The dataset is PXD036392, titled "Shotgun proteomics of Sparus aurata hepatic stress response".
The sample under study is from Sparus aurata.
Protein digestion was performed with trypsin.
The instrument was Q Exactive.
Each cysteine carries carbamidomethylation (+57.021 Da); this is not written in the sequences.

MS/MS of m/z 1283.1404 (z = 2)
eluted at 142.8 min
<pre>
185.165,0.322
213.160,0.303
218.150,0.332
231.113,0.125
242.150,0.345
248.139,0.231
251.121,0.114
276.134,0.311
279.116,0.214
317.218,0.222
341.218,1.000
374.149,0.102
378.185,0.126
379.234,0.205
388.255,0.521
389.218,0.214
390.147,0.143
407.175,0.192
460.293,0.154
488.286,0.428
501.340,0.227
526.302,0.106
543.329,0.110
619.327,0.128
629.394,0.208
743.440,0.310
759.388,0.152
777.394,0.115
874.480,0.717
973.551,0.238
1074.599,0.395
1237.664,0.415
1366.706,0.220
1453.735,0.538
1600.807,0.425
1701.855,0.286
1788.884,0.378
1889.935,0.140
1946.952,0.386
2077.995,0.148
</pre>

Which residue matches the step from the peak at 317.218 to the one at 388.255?
The residue mass of alanine (A) is 71.037, which matches the gap of 71.037.

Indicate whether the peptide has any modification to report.
Nope.

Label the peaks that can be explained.
218.150: y2 +AK, 317.218: y3 +V, 388.255: y4 +A, 501.340: y5 +I, 629.394: y6 +Q, 743.440: y7 +N, 874.480: y8 +M, 973.551: y9 +V, 1074.599: y10 +T, 1237.664: y11 +Y, 1366.706: y12 +E, 1453.735: y13 +S, 1600.807: y14 +F, 1701.855: y15 +T, 1788.884: y16 +S, 1889.935: y17 +T, 1946.952: y18 +G, 2077.995: y19 +M, 213.160: b2 +VL, 341.218: b3 +Q, 488.286: b4 +F, 619.327: b5 +M, 777.394: b7 +GT, 759.388: b7-18, 185.165: a2, 460.293: a4, 242.150: internal LQ, 248.139: internal QF-28, 251.121: internal FM-28, 276.134: internal QF, 279.116: internal FM, 374.149: internal MNQ, 389.218: internal LQF, 407.175: internal QFM

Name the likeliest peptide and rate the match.
VLQFMGTSTFSEYTVMNQIAVAK
Match confidence: 0.99
Not ruled out: nothing close

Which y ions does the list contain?
y2, y3, y4, y5, y6, y7, y8, y9, y10, y11, y12, y13, y14, y15, y16, y17, y18 and y19.

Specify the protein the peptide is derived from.
Alcohol dehydrogenase 1 (LOC115566466, A0A671WN04), residues 139 to 161.